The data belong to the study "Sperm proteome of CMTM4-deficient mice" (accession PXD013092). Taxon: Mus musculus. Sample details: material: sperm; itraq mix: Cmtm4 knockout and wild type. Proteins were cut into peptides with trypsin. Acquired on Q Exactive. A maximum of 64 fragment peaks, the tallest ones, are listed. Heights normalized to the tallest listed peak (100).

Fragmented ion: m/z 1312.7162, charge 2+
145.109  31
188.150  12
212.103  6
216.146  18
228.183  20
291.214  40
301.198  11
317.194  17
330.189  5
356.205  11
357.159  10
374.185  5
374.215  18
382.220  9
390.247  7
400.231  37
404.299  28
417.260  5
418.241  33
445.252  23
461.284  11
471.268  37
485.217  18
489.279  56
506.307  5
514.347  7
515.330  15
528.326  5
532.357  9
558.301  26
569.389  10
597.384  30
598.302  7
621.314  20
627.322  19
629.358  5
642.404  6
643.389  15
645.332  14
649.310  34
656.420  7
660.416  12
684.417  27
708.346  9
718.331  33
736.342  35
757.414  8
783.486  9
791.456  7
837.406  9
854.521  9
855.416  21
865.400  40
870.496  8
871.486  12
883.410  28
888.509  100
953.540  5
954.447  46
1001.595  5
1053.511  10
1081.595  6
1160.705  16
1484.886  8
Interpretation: (itraq4)-ATTAC(cam)SFAVSPNLK(itraq4)PMQQIK(itraq4)
P(correct): 0.99
Mods: an iTRAQ 4-plex tag on the N-terminus, carbamidomethylation on C5, an iTRAQ 4-plex tag on K14 and an iTRAQ 4-plex tag on K20
Error: -0.5 ppm
Bonds covered: 17 of 19
Measured neutral mass: 2623.418 Da
Annotated peaks:
| m/z | ion |
|---|---|
| 145.109 | tag ion |
| 188.150 | a1 |
| 212.103 | internal PN |
| 216.146 | b1 |
| 291.214 | y1 |
| 317.194 | b2 |
| 357.159 | internal PMQ |
| 390.247 | a3 |
| 400.231 | b3-H2O |
| 404.299 | y2 |
| 418.241 | b3 |
| 461.284 | a4 |
| 471.268 | b4-H2O |
| 485.217 | internal PMQQ |
| 489.279 | b4 |
| 514.347 | y3-H2O |
| 515.330 | y3-NH3 |
| 532.357 | y3 |
| 597.384 | internal PNLK(itraq4) |
| 598.302 | internal PMQQI |
| 621.314 | a5 |
| 629.358 | internal K(itraq4)PMQ |
| 642.404 | y4-H2O |
| 643.389 | y4-NH3 |
| 649.310 | b5 |
| 660.416 | y4 |
| 708.346 | a6 |
| 718.331 | b6-H2O |
| 736.342 | b6 |
| 791.456 | y5 |
| 855.416 | a7 |
| 865.400 | b7-H2O |
| 871.486 | y6-NH3 |
| 883.410 | b7 |
| 888.509 | y6 |
| 954.447 | b8 |
| 1053.511 | b9 |
| 1160.705 | y7 |
| 1484.886 | y10 |